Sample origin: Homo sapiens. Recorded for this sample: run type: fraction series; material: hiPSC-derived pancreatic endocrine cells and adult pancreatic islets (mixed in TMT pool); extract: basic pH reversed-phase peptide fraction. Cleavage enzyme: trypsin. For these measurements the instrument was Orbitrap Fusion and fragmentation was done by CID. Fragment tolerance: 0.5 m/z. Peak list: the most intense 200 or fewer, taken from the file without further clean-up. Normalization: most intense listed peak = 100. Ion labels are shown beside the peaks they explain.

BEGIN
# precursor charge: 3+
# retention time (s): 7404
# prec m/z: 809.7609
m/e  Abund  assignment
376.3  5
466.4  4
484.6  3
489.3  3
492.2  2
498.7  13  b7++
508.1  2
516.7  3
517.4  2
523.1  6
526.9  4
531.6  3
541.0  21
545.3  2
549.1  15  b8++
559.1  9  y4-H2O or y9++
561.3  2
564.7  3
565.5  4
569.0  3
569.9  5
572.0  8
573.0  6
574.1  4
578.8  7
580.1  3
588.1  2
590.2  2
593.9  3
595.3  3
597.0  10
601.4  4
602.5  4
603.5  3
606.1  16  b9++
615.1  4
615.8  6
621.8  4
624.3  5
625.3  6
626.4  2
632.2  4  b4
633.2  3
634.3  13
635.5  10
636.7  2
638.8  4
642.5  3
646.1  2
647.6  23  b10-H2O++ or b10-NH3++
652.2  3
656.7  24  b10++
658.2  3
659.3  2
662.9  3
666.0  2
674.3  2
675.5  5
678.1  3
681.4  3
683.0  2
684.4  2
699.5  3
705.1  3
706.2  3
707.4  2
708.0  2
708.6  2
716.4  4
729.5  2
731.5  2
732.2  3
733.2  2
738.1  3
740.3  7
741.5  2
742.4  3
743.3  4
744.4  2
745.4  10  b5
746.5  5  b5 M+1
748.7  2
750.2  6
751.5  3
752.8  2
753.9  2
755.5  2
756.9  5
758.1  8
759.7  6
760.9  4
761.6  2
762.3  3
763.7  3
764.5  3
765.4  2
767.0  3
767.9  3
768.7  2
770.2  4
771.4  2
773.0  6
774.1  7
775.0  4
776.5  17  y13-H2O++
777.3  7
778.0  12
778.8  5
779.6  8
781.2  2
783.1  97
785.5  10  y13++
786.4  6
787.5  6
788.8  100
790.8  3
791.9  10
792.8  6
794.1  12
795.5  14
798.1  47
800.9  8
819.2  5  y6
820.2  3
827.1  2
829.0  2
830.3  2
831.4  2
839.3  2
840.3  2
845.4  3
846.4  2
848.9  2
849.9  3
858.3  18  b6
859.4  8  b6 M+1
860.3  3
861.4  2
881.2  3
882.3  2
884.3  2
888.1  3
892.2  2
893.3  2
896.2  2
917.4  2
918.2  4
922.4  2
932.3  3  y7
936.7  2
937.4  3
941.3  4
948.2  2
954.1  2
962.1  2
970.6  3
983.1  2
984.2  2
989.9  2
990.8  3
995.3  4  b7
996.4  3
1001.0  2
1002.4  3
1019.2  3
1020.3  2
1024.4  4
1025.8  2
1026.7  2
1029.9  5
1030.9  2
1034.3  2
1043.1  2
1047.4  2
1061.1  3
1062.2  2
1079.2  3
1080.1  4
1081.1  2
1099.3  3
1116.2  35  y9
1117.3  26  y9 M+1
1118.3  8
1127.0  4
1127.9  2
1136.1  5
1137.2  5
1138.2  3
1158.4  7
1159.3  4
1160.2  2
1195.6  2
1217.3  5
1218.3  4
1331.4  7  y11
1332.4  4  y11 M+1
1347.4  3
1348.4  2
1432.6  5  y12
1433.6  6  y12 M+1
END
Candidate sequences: {"(+229.16)-LM(+15.99)AALLHTNTPSINQELC(+57.02)R": 0.99}
Mods: a TMT 6/10/11-plex tag on the N-terminus, oxidation on M2 and carbamidomethylation on C18
Calculated mass: 2426.2613 Da
Precursor mass error: -0.2 ppm
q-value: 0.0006
Protein: Serine/threonine-protein phosphatase 6 regulatory subunit 2 (PPP6R2, O75170)
Protein positions: 349-367